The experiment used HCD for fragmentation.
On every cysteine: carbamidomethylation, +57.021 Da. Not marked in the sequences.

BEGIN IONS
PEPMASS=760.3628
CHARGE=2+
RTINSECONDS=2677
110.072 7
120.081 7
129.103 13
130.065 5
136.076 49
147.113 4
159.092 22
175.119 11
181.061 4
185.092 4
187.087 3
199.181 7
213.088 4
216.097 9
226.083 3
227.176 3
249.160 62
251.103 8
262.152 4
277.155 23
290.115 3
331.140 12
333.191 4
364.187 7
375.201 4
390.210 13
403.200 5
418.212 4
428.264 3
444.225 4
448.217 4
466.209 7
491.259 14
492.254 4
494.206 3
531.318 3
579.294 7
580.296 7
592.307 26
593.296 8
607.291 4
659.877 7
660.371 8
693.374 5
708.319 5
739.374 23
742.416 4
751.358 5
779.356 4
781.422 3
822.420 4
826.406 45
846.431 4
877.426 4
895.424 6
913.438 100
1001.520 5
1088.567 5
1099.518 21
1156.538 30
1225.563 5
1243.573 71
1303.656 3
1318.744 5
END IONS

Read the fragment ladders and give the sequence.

The neutral mass of the precursor (m/z 760.3628, 2+) is 1518.711 Da.

The y-ion series, read from the C-terminus, with a start of 19.018 (water plus a proton):
y1 175.119: +156.101 = R
y2 262.152: +87.033 = S
y3 333.191: +71.039 = A
y4 390.210: +57.019 = G
y5 491.259: +101.049 = T
y6 592.307: +101.048 = T
y7 739.374: +147.067 = F
y8 826.406: +87.032 = S
y9 913.438: +87.032 = S
y10 1099.518: +186.080 = W
y11 1156.538: +57.020 = G
y12 1243.573: +87.035 = S
The last y ion falls 276.15 short of MH+, which corresponds to a mass that would fit L/I + Y

b ions, from the N-terminus, starting at a proton (1.007):
b2 277.155: +276.148 = a mass that would fit L/I + Y
b3 364.187: +87.032 = S
b5 607.291: +243.104 = a mass that would fit D + K, or D + Q, or E + N, or G + W

These steps get as far as [gap 276.148]SGWSSFTTGASR, leaving the gaps open.

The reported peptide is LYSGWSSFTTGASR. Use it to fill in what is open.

LY accounts for the 276.148 gap (calc. 276.147).
Whole peptide: calculated 1518.710 Da, measured 1518.711.

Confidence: 99%
Peak labels: 913.438 y9+; 1243.573 y12+; 249.160 a2+; 136.076 imm(Y); 826.406 y8+; 1156.538 y11+; 592.307 y6+; 277.155 b2+; 739.374 y7+; 159.092 imm(W); 1099.518 y10+; 491.259 y5+; 390.210 y4+; 331.140 int SGW; 175.119 y1+; 216.097 int GAS; 251.103 int YS; 364.187 b3+; 579.294 a5+; 120.081 imm(F); 895.424 y9-H2O+; 1225.563 y12-H2O+; 403.200 b4-H2O+; 751.358 p-H2O++; 262.152 y2+; 448.217 y9-H2O++; 607.291 b5+; 333.191 y3+; 494.206 int YSGW